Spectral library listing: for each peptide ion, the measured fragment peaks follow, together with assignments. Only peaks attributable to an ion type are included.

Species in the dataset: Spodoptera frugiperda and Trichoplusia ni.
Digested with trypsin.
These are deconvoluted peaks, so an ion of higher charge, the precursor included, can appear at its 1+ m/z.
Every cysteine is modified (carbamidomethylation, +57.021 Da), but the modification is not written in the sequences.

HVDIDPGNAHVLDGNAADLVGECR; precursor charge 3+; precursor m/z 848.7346
[175.1190, 0.05] [y1]
[209.1399, 0.69] [a2]
[237.1348, 0.51] [b2]
[269.1241, 0.05] [PGN internal]
[335.1511, 0.19] [y2]
[352.1628, 0.18] [b3]
[465.2472, 0.05] [b4]
[477.2223, 0.13] [PGNAH internal]
[521.2113, 0.20] [y4]
[576.2917, 0.17] [PGNAHV internal]
[578.2806, 0.11] [b11^2+]
[580.2728, 0.65] [b5]
[620.2763, 0.05] [y5]
[733.3685, 0.47] [y6]
[919.4282, 0.87] [b9]
[974.4525, 0.05] [y19-17^2+]
[990.4708, 0.12] [y9]
[1028.4915, 0.26] [a10]
[1056.4819, 0.42] [b10]
[1104.5092, 0.05] [y10]
[1155.5529, 0.06] [b11]
[1161.5344, 0.74] [y11]
[1276.5585, 0.61] [y12]
[1389.6404, 1.00] [y13]
[1488.7133, 0.54] [y14]
[1625.7671, 0.22] [b16]
[1964.9319, 0.80] [y19]
[2308.0461, 0.15] [y22]
Match confidence: confident

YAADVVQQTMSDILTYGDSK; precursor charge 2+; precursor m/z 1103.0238
[234.1452, 0.34] [y2]
[235.1076, 0.48] [b2]
[357.1773, 0.37] [AADV internal]
[406.1919, 0.38] [y4]
[421.1724, 0.61] [b4]
[569.2555, 0.55] [y5]
[670.3124, 1.00] [y6]
[783.3880, 0.45] [y7]
[896.4617, 0.53] [y8]
[1229.5552, 0.37] [y11]
[1330.6337, 0.42] [y12]
Match confidence: confident